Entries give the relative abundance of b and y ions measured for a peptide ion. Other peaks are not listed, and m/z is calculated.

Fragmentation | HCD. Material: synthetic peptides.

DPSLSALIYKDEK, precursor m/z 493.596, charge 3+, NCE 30
1066.578(38) = y9
979.546(15) = y8
908.509(31) = y7
795.425(62) = y6
684.356(23) = b7
682.341(100) = y5
633.851(69) = y11++
590.335(38) = y10++
571.272(8) = b6
544.803(23) = b10++
533.793(100) = y9++
519.277(23) = y4
490.277(23) = y8++
454.758(23) = y7++
398.216(23) = y6++
391.182(23) = y3
341.674(15) = y5++
300.119(31) = b3
276.155(77) = y2
213.087(54) = b2
147.113(38) = y1

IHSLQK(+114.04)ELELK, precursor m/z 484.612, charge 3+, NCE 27
1192.632(4) = b9
1001.563(6) = y7
950.505(6) = b7
873.504(40) = y6
669.872(80) = y10++
653.362(6) = b10++
631.366(100) = y5
601.343(38) = y9++
596.820(19) = b9++
579.325(54) = b5
557.827(5) = y8++
532.298(5) = b8++
502.324(81) = y4
501.285(12) = y7++
475.756(13) = b7++
451.266(22) = b4
437.256(26) = y6++
411.235(14) = b6++
389.239(30) = y3
338.182(21) = b3
290.166(5) = b5++
260.197(88) = y2
251.150(78) = b2
147.113(47) = y1

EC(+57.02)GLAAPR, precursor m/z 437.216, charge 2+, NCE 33
744.382(4) = y7
584.352(93) = y6
527.330(17) = y5
414.246(100) = y4
372.695(3) = y7++
347.102(4) = b3
343.209(36) = y3
290.081(7) = b2
272.172(27) = y2
264.169(1) = y5++
175.119(18) = y1

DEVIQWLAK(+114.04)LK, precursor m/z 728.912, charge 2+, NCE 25
1310.710(7) = b10
1212.746(5) = y9
1197.626(11) = b9
1113.678(51) = y8
1000.594(98) = y7
955.488(10) = b8
884.451(19) = b7
872.535(87) = y6
771.367(23) = b6
686.456(43) = y5
606.877(21) = y9++
599.317(3) = b9++
585.288(14) = b5
573.372(50) = y4
557.343(22) = y8++
502.335(22) = y3
500.801(3) = y7++
457.229(33) = b4
344.145(100) = b3
260.197(17) = y2
245.077(57) = b2
147.113(15) = y1

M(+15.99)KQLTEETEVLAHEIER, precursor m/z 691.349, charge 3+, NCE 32
1555.760(7) = y13
1454.712(3) = y12
1325.670(8) = y11
1205.572(8) = b10
1196.627(14) = y10
1106.503(15) = b9
1095.579(19) = y9
977.461(6) = b8
966.537(31) = y8
898.955(20) = y15++
876.413(7) = b7
867.468(79) = y7
834.926(26) = y14++
778.384(39) = y13++
754.384(100) = y6
747.371(6) = b6
727.860(10) = y12++
683.347(83) = y5
663.338(17) = y11++
618.328(5) = b5
603.290(6) = b10++
598.817(15) = y10++
553.755(16) = b9++
548.293(9) = y9++
546.288(37) = y4
517.280(11) = b4
489.234(6) = b8++
483.772(14) = y8++
438.710(5) = b7++
434.238(21) = y7++
417.246(18) = y3
404.196(29) = b3
377.696(20) = y6++
342.177(38) = y5++
304.162(8) = y2
276.138(41) = b2
175.119(37) = y1

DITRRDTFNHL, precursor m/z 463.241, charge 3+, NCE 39
1119.554(4) = b9
1005.511(2) = b8
642.368(1) = b5
631.320(2) = y5
628.810(3) = b10++
580.302(1) = y9++
560.281(100) = b9++
530.272(4) = y4
503.259(29) = b8++
486.267(4) = b4
429.725(13) = b7++
383.204(3) = y3
379.201(56) = b6++
321.688(18) = b5++
269.161(19) = y2
229.118(9) = b2
132.102(19) = y1

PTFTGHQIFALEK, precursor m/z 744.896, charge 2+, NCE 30
1342.679(42) = b12
1290.684(33) = y11
1213.636(49) = b11
1143.616(72) = y10
1100.552(72) = b10
1042.568(69) = y9
1029.515(35) = b9
985.547(38) = y8
882.447(56) = b8
848.488(59) = y7
769.363(59) = b7
720.429(15) = y6
696.370(80) = y12++
645.846(97) = y11++
641.304(34) = b6
607.345(55) = y5
572.311(39) = y10++
550.780(17) = b10++
515.261(15) = b9++
493.277(9) = y8++
460.277(44) = y4
441.727(15) = b8++
389.239(38) = y3
346.176(10) = b3
276.155(76) = y2
199.108(46) = b2
147.113(100) = y1

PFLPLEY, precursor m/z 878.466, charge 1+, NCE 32
697.392(5) = b6
634.345(11) = y5
568.349(4) = b5
521.261(77) = y4
455.265(17) = b4
424.208(8) = y3
358.213(30) = b3
311.124(18) = y2
245.128(100) = b2
182.081(3) = y1

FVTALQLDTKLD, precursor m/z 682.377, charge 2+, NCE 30
1117.625(100) = b10
1016.562(34) = y9
945.525(44) = y8
832.441(94) = y7
704.383(62) = y6
591.298(27) = y5
476.271(42) = y4
419.229(31) = b4
375.224(28) = y3
348.192(41) = b3
247.144(88) = b2